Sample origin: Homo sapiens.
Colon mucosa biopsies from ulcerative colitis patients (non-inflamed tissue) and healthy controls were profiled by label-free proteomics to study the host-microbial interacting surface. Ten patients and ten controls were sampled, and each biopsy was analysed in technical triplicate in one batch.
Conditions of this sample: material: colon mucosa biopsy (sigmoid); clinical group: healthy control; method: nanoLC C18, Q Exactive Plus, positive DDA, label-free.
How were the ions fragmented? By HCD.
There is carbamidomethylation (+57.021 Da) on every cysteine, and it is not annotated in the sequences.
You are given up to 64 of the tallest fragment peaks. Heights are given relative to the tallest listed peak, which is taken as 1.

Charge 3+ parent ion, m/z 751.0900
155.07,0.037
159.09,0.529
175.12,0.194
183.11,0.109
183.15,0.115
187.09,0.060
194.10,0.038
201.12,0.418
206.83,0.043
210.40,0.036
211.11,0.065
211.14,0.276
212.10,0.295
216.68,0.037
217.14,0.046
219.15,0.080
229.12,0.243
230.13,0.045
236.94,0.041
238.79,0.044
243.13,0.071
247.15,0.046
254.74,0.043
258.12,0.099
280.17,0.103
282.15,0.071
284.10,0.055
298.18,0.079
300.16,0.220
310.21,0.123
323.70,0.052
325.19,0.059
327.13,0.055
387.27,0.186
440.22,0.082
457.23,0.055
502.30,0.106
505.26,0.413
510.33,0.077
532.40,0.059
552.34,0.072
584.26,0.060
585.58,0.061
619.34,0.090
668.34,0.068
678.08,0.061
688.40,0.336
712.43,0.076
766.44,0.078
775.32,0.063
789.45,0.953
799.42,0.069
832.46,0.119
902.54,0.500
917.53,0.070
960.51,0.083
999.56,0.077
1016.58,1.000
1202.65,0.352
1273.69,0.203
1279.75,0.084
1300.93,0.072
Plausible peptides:
1. IHRKSKEVAWNLTSVDLVR, 0.90
Modified residues: none | Molecular formula: C100H167N31O28 | Mass error: -5.1 ppm | Intensity explained: 60% | Cleavages seen: 9 of 18 | Taxon: Homo sapiens | Observed mass: 2250.248 Da | Residues the ladder does not order: I1-V8, S14-V15, L17-V18
Assignments: immonium W 159.09 | y1 175.12 | internal EV-CO 201.12 | internal EV-H2O 211.11 | internal EV 229.12 | internal AW-CO 230.13 | internal AW 258.12 | internal EVA-H2O 282.15 | internal EVA 300.16 | y3 387.27 | y4 502.30 | y6 688.40 | y7 789.45 | y8 902.54 | y9-NH3 999.56 | y9 1016.58 | y10 1202.65 | y11 1273.69